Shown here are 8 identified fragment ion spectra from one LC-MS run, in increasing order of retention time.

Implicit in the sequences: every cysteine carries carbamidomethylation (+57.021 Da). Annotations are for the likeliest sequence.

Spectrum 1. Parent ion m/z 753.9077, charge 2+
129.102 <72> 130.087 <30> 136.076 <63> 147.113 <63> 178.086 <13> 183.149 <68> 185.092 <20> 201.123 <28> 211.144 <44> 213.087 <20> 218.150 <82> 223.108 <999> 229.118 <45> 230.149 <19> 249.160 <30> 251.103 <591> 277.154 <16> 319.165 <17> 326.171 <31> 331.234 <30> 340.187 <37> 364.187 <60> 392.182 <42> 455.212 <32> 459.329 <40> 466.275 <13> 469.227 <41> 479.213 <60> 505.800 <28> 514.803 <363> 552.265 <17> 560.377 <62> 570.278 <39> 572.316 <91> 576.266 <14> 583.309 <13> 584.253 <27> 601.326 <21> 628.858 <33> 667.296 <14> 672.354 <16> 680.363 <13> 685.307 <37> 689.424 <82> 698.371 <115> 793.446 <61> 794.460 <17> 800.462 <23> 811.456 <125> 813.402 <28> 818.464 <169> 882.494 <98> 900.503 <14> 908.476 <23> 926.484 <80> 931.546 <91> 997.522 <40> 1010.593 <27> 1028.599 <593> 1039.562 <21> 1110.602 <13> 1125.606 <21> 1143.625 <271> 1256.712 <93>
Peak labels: 129.102 [y1-H2O] | 130.087 [y1-NH3] | 136.076 [imm Y] | 147.113 [y1] | 183.149 [internal PL-CO] | 185.092 [internal DP-CO] | 201.123 [y2-NH3] | 211.144 [internal PL] | 213.087 [internal DP] | 218.150 [y2] | 223.108 [a2] | 229.118 [internal ID] | 230.149 [internal TK] | 249.160 [internal YI-CO] | 251.103 [b2] | 277.154 [internal YI] | 326.171 [internal IDP] | 331.234 [y3] | 340.187 [internal PLE] | 364.187 [b3] | 392.182 [internal YID] | 455.212 [internal DPLE] | 459.329 [y4] | 466.275 [y8^2+] | 469.227 [internal PLEE] | 479.213 [b4] | 505.800 [y9-H2O^2+] | 514.803 [y9^2+] | 560.377 [y5] | 570.278 [internal PLEET] | 572.316 [y10^2+] | 576.266 [b5] | 628.858 [y11^2+] | 689.424 [y6] | 698.371 [internal PLEETK] | 818.464 [y7] | 931.546 [y8] | 1010.593 [y9-H2O] | 1028.599 [y9] | 1125.606 [y10-H2O] | 1143.625 [y10] | 1256.712 [y11]
Possible peptides:
1) SYIDPLEETKIAK (0.99)
Monoisotopic mass: 1505.7977 Da | Matched intensity: 86% | Backbone bonds with an ion: 11 of 12 | From protein: Protein DIA2 (DIA2, Q08496) | Order not fixed by the main ion series: S1-Y2

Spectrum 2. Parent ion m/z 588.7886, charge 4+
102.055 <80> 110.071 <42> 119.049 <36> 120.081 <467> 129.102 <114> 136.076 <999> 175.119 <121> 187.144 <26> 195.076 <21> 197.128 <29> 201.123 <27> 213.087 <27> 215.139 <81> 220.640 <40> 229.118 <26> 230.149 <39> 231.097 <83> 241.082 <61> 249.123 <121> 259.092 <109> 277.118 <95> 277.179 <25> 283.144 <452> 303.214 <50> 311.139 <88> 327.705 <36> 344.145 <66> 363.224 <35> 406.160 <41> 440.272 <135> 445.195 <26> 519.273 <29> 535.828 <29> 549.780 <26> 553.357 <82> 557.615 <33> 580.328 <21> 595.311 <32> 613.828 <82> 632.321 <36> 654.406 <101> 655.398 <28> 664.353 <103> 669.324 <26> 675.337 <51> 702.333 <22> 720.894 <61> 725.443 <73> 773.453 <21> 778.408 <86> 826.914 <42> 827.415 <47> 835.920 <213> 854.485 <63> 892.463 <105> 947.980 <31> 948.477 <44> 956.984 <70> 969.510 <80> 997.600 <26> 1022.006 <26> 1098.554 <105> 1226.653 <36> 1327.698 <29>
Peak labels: 102.055 [imm E] | 110.071 [imm H] | 120.081 [imm F] | 136.076 [imm Y] | 175.119 [y1] | 187.144 [internal LT-CO] | 197.128 [internal LT-H2O] | 201.123 [internal ID-CO] | 215.139 [internal LT] | 220.640 [y3^2+] | 229.118 [internal ID] | 230.149 [internal TK] | 231.097 [internal EE-CO] | 241.082 [internal EE-H2O] | 249.123 [internal FE-CO] | 259.092 [internal EE] | 277.118 [internal FE] | 277.179 [y4^2+] | 283.144 [a2] | 303.214 [y2] | 311.139 [b2] | 327.705 [y5^2+] | 344.145 [internal IDD] | 363.224 [y6^2+] | 406.160 [internal FEE] | 440.272 [y3] | 445.195 [internal DDLT] | 519.273 [y13^3+] | 549.780 [y9^2+] | 553.357 [y4] | 557.615 [y14^3+] | 595.311 [y15^3+] | 613.828 [y10^2+] | 654.406 [y5] | 664.353 [y11^2+] | 720.894 [y12^2+] | 725.443 [y6] | 778.408 [y13^2+] | 826.914 [y14-H2O^2+] | 827.415 [y14-NH3^2+] | 835.920 [y14^2+] | 854.485 [y7] | 892.463 [y15^2+] | 947.980 [y16-H2O^2+] | 948.477 [y16-NH3^2+] | 956.984 [y16^2+] | 969.510 [y8] | 1098.554 [y9] | 1226.653 [y10] | 1327.698 [y11]
Possible peptides:
1) YFEEIDDLTKEDEATIHKR (0.99)
Monoisotopic mass: 2351.1281 Da | Matched intensity: 91% | Backbone bonds with an ion: 17 of 18 | From protein: DNA topoisomerase 1 (TOP1, P04786) | Order not fixed by the main ion series: Y1-F2

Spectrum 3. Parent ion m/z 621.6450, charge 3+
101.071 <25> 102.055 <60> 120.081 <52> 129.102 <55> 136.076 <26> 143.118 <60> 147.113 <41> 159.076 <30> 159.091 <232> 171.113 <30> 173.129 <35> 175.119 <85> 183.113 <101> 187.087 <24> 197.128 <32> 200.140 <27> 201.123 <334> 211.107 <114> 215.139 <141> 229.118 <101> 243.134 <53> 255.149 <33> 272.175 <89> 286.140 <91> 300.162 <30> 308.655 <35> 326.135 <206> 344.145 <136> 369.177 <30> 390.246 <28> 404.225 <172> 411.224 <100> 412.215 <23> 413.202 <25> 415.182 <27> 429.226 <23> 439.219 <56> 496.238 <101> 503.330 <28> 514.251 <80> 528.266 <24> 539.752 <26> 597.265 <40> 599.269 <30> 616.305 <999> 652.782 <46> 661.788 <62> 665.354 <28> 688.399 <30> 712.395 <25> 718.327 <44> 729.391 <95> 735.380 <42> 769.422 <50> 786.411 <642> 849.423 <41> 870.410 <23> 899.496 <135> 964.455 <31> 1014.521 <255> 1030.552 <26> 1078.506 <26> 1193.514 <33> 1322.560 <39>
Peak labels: 101.071 [imm Q] | 102.055 [a1] | 129.102 [y1-H2O] | 147.113 [y1] | 200.140 [y2-H2O] | 201.123 [y2-NH3] | 369.177 [b4-H2O] | 665.354 [y12^2+] | 688.399 [y6] | 1030.552 [y9]
Possible peptides:
1) ESAVM(+15.99)ADIDNIDKQVAK (0.90)
Monoisotopic mass: 1861.9091 Da | Matched intensity: 11% | Backbone bonds with an ion: 4 of 16 | From protein: ATP-dependent RNA helicase HCA4 (HCA4, P20448) | Order not fixed by the main ion series: E1-M5, A6-I8, D9-I11, D12-A16

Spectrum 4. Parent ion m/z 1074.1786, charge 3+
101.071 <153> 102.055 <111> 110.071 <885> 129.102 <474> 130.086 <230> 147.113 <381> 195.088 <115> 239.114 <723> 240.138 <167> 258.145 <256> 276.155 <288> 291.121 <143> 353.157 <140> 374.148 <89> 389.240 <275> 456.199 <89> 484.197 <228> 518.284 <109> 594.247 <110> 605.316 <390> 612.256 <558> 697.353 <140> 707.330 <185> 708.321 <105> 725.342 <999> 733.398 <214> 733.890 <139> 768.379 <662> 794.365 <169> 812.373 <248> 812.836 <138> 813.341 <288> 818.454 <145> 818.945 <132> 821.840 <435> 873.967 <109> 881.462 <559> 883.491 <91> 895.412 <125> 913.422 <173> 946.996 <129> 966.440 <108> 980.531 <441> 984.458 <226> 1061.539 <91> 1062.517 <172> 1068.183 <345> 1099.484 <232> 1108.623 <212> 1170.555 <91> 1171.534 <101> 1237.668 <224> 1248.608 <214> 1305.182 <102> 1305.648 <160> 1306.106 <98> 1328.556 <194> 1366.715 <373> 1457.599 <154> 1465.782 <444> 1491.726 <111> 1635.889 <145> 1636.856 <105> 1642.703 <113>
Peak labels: 101.071 [imm Q] | 102.055 [imm E] | 110.071 [imm H] | 129.102 [y1-H2O] | 130.086 [y1-NH3] | 147.113 [y1] | 239.114 [b2] | 258.145 [y2-H2O] | 276.155 [y2] | 353.157 [b3] | 374.148 [internal NMQ] | 389.240 [y3] | 484.197 [b4] | 518.284 [y4] | 594.247 [b5-H2O] | 605.316 [y5] | 612.256 [b5] | 707.330 [b6-H2O] | 708.321 [b6-NH3] | 725.342 [b6] | 733.398 [y12^2+] | 768.379 [y6] | 794.365 [b7-H2O] | 812.373 [b7] | 812.836 [b15-H2O^2+] | 818.454 [y14^2+] | 821.840 [b15^2+] | 873.967 [y15-NH3^2+] | 881.462 [y7] | 895.412 [b8-H2O] | 913.422 [b8] | 946.996 [y16^2+] | 966.440 [b9-H2O] | 980.531 [y8] | 984.458 [b9] | 1061.539 [y18^2+] | 1068.183 [p-H2O^3+] | 1099.484 [b10] | 1108.623 [y9] | 1170.555 [b21^2+] | 1237.668 [y10] | 1248.608 [y22^2+] | 1328.556 [b12] | 1366.715 [y11] | 1457.599 [b13] | 1465.782 [y12] | 1491.726 [y26^2+] | 1635.889 [y14]
Possible peptides:
1) HTNMQISTADNDEQGIVEEKVIYSELEK (0.99)
Monoisotopic mass: 3219.5242 Da | Matched intensity: 86% | Backbone bonds with an ion: 25 of 27 | From protein: Protein DIA2 (DIA2, Q08496) | Order not fixed by the main ion series: H1-T2, N11-D12

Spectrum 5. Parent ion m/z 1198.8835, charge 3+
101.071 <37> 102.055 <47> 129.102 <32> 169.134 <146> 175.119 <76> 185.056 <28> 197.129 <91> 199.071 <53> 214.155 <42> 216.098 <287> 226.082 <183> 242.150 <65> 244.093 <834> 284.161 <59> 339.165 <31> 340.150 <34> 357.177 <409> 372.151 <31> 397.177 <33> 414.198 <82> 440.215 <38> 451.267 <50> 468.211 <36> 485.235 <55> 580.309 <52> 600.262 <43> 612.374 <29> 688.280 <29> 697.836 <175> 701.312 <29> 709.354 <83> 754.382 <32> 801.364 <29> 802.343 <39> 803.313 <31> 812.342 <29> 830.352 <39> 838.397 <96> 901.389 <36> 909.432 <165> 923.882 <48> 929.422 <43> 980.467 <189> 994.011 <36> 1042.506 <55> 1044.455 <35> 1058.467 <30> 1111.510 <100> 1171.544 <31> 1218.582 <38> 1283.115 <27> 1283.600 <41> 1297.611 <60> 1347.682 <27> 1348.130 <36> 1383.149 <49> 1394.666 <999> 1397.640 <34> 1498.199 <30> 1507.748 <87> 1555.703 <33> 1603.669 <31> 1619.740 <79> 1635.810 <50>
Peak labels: 101.071 [imm Q] | 102.055 [imm E] | 169.134 [internal PV-CO] | 175.119 [y1] | 197.129 [internal PV] | 214.155 [internal IQ-CO] | 216.098 [a2] | 226.082 [b2-H2O] | 242.150 [internal IQ] | 244.093 [b2] | 284.161 [internal PVS] | 339.165 [b3-H2O] | 340.150 [b3-NH3] | 357.177 [b3] | 397.177 [b4-NH3] | 414.198 [b4] | 451.267 [y3] | 468.211 [b5-NH3] | 485.235 [b5] | 580.309 [y4] | 600.262 [b6] | 697.836 [y12^2+] | 701.312 [b7] | 709.354 [y5] | 754.382 [y13^2+] | 812.342 [b8-H2O] | 830.352 [b8] | 838.397 [y6] | 901.389 [b9] | 909.432 [y7] | 923.882 [b17^2+] | 980.467 [y8] | 1044.455 [b19^2+] | 1111.510 [y9] | 1218.582 [y21^2+] | 1283.115 [y22^2+] | 1297.611 [y11] | 1383.149 [y24^2+] | 1394.666 [y12] | 1498.199 [y26^2+] | 1507.748 [y13] | 1555.703 [y27^2+] | 1619.740 [y29^2+] | 1635.810 [y14]
Possible peptides:
1) NEIGADTEAEEGEEDKEIQIPVSMAAEEEYLR (0.99)
Monoisotopic mass: 3593.6203 Da | Matched intensity: 88% | Backbone bonds with an ion: 23 of 31 | From protein: DNA polymerase alpha-binding protein (CTF4, Q01454) | Order not fixed by the main ion series: N1-E2, G12-E17, V22-S23, Y30-L31

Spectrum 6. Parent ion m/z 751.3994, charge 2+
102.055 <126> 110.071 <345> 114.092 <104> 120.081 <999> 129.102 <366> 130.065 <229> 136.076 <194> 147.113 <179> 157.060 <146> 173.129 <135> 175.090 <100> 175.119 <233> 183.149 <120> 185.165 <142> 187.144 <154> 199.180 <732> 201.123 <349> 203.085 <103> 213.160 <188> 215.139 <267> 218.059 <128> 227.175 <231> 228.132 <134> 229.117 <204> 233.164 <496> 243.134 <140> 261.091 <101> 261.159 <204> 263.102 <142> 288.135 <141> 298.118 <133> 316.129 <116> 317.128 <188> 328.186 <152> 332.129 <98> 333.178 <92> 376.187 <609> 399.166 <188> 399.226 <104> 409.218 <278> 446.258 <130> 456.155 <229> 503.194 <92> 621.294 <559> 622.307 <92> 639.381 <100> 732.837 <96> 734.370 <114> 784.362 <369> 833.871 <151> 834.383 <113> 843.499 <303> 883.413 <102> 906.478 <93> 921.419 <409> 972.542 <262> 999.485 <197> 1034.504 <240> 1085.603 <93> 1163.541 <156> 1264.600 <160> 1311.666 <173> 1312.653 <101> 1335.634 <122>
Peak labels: 102.055 [a1] | 129.102 [y1-H2O] | 147.113 [y1] | 288.135 [a2] | 298.118 [b2-H2O] | 316.129 [b2] | 333.178 [y3] | 399.166 [b3-H2O] | 446.258 [y4] | 843.499 [y9] | 972.542 [y10] | 1085.603 [y11]
Possible peptides:
1) EWTLEGGALVLADK (0.90)
Monoisotopic mass: 1500.7824 Da | Matched intensity: 16% | Backbone bonds with an ion: 7 of 13 | From protein: DNA replication licensing factor MCM2 (MCM2, P29469) | Order not fixed by the main ion series: E1-W2, G6-V10, A12-D13
Probable co-eluting peptide: IFDLVAMEATELHYPDYAR, 3+, precursor 752.03. Ions: 175.119 [y1] | 261.159 [b2] | 376.187 [b3] | 409.218 [y3] | 621.294 [y5] | 784.362 [y6] | 921.419 [y7] | 1034.504 [y8] | 1163.541 [y9] | 1264.600 [y10] | 1335.634 [y11]

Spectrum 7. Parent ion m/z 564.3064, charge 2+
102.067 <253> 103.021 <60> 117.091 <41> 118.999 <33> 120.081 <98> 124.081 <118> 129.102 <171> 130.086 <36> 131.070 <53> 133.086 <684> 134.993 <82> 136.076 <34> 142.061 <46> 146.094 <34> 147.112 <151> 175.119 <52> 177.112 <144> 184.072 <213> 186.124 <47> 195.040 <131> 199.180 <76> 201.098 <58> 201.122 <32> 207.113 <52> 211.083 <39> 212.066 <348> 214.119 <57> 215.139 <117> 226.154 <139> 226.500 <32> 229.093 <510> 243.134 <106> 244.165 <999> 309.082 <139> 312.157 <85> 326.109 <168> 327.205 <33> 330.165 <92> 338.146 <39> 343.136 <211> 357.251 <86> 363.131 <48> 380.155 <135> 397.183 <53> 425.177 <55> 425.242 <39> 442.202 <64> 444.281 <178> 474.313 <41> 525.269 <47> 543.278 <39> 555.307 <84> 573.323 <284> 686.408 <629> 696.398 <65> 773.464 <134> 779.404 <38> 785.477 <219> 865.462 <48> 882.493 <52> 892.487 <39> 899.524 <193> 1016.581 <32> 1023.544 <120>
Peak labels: 129.102 [y1-H2O] | 130.086 [y1-NH3] | 147.112 [y1] | 186.124 [internal NV-CO] | 201.098 [a2] | 201.122 [internal SL] | 211.083 [b2-H2O] | 212.066 [b2-NH3] | 214.119 [internal NV] | 215.139 [internal LE-CO] | 226.154 [y2-H2O] | 229.093 [b2] | 243.134 [internal LE] | 244.165 [y2] | 312.157 [internal LES-H2O] | 326.109 [b3-NH3] | 327.205 [internal NVL] | 330.165 [internal LES] | 343.136 [b3] | 357.251 [y3] | 425.177 [b4-NH3] | 442.202 [b4] | 444.281 [y4] | 573.323 [y5] | 686.408 [y6] | 785.477 [y7] | 882.493 [y8-NH3] | 899.524 [y8]
Possible peptides:
1) NNNVLESLPK (0.99)
Monoisotopic mass: 1126.5982 Da | Matched intensity: 60% | Backbone bonds with an ion: 8 of 9 | From protein: Protein DIA2 (DIA2, Q08496) | Order not fixed by the main ion series: none

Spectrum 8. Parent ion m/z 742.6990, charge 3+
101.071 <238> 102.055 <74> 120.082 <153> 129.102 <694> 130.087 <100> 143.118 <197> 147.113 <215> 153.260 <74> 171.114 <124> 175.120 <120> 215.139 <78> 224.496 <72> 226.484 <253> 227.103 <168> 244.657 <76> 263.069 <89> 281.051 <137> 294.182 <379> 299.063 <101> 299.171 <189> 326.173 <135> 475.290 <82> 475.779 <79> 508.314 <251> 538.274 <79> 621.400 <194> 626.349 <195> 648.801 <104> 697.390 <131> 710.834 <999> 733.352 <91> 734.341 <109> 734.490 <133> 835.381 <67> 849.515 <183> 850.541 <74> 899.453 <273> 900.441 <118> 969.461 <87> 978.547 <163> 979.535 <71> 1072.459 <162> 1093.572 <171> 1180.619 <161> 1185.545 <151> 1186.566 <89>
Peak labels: 102.055 [imm E] | 120.082 [imm F] | 129.102 [y1-H2O] | 130.087 [y1-NH3] | 147.113 [y1] | 294.182 [y2] | 326.173 [internal PEV] | 475.290 [internal ITIF] | 508.314 [y4] | 621.400 [y5] | 626.349 [b6] | 697.390 [b7] | 734.490 [y6] | 849.515 [y7] | 899.453 [b9] | 978.547 [y8] | 1093.572 [y9] | 1180.619 [y10]
Possible peptides:
1) ATKPEVASDM(+15.99)SDEDIITIFK (0.99)
Monoisotopic mass: 2225.0773 Da | Matched intensity: 47% | Backbone bonds with an ion: 12 of 19 | From protein: Cell division control protein 53 (CDC53, Q12018) | Order not fixed by the main ion series: A1-V6, S8-D9, T17-I18

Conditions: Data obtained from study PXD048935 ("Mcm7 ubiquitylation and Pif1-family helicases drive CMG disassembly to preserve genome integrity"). Source organism: Saccharomyces cerevisiae. The study asks which proteins partner with the F-box protein Dia2 of the SCF-Dia2 ubiquitin ligase in budding yeast, and which partners depend on the Dia2 TPR domain. Protein A-tagged Dia2 or Dia2∆TPR was immunoprecipitated from S-phase cell extracts. Controls were TAP tag alone and TAP-tagged Sld5 of the CMG helicase. IgG bead immunoprecipitation from S-phase yeast extracts; SDS-PAGE on 4-12% Bis-Tris gels; each lane cut into 40 slices, trypsin digested (GeLC40); LC-MS/MS on Orbitrap Exploris 480; Scaffold analysis. The sample: strain: W303 background; material: cell extract immunoprecipitate; time: mid S-phase; extract: IgG immunoprecipitation, gel lane cut into 40 slices. Proteolysis was carried out with trypsin. Acquired on Orbitrap Exploris 480.